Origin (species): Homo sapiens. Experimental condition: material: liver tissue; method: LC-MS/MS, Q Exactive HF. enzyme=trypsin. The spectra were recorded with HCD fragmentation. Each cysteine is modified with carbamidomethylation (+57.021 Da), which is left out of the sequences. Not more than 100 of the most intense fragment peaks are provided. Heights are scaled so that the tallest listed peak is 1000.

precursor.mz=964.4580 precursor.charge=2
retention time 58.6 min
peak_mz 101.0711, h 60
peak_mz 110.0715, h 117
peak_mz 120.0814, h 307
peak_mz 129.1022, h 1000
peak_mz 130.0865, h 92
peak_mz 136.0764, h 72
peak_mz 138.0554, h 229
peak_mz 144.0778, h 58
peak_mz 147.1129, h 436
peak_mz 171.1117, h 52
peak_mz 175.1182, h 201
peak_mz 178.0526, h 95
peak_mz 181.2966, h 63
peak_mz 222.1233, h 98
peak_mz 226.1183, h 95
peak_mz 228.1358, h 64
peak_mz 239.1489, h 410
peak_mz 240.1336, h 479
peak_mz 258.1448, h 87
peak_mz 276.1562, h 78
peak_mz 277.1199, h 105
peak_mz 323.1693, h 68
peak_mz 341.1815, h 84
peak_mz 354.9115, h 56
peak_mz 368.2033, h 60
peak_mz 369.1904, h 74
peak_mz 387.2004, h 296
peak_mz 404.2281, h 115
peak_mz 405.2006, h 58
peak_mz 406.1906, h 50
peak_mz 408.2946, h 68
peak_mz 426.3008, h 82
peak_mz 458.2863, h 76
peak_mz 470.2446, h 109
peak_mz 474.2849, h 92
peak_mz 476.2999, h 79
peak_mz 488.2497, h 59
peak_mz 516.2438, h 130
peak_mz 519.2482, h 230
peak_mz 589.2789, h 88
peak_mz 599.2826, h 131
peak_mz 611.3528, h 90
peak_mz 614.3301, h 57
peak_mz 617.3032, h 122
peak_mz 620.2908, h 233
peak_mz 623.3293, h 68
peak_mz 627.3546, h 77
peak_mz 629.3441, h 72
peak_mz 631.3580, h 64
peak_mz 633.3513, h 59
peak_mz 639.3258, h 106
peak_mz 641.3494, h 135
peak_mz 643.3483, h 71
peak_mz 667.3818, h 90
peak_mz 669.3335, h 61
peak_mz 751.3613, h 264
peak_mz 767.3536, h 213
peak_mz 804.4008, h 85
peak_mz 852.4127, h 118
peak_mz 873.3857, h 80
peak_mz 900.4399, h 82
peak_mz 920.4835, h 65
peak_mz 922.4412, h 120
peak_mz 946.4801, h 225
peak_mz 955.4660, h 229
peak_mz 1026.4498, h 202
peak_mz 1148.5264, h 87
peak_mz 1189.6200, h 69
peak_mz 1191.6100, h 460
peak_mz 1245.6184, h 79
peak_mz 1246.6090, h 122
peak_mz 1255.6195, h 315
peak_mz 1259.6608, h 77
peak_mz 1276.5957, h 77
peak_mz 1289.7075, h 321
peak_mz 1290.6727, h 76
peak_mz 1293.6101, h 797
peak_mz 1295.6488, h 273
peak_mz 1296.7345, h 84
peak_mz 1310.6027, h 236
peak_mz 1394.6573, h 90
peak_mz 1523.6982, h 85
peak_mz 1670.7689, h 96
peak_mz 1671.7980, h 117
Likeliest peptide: Q(+0.98)KFETPGIMQFTNEEK, moderate, 70%; else QKFETPGIMQFTNEEK as its M+1 isotope, very weak, 25%
Either deamidation, or the instrument picked a heavier isotope.
Protein match: 2-oxoglutarate dehydrogenase complex component E1 (OGDH, Q02218); Residues: 236-251; Species: Homo sapiens
Marked peaks (best match): y1-H2O 129.1022; y11 1293.6101; b2-H2O 240.1336; y1 147.1129; immonium F 120.0814; b3-H2O 387.2004; y5 620.2908; y4 519.2482; p-H2O 2+ 955.4660; y6 767.3536; y8 1026.4498; b4-H2O 516.2438; b5-H2O 617.3032; y14 1670.7689; y1-NH3 130.0865; y12 1394.6573; b2 258.1448; b13 1523.6982; y2 276.1562; y11-NH3 1276.5957; immonium Q 101.0711; y3 405.2006